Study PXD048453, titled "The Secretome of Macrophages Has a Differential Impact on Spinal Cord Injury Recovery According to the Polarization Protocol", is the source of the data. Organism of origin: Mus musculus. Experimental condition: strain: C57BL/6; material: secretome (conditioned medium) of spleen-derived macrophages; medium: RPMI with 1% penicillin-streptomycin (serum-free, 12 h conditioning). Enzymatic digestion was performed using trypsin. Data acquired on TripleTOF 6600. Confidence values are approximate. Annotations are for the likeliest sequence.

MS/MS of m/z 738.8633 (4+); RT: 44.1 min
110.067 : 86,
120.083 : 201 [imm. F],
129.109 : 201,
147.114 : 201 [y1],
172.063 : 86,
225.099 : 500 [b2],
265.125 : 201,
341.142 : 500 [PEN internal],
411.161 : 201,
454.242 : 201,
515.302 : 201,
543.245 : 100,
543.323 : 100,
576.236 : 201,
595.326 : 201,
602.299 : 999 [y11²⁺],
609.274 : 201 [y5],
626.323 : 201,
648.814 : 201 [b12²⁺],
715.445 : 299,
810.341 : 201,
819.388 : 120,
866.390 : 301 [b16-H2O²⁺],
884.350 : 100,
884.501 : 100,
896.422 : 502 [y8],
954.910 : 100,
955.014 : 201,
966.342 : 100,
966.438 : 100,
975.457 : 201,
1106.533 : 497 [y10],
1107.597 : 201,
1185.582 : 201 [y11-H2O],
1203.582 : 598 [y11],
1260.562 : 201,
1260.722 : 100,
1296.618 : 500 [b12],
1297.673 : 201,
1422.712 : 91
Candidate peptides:
1) SHCIAEVEKDAIPENLPPLTADFAEDK, probability 0.90
Mods: none
Molecular formula: C129H202N32O45S
Error: +0.6 ppm
Matched intensity: 56%
Bond coverage: 7 of 26
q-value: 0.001
From protein: Albumin (ALB, P02769)
Residues: 310-336
Measured neutral mass: 2951.424 Da
Residues whose order the peaks leave open: S1-H2, C3-I12, P13-L16, P18-L19, T20-D22, F23-D26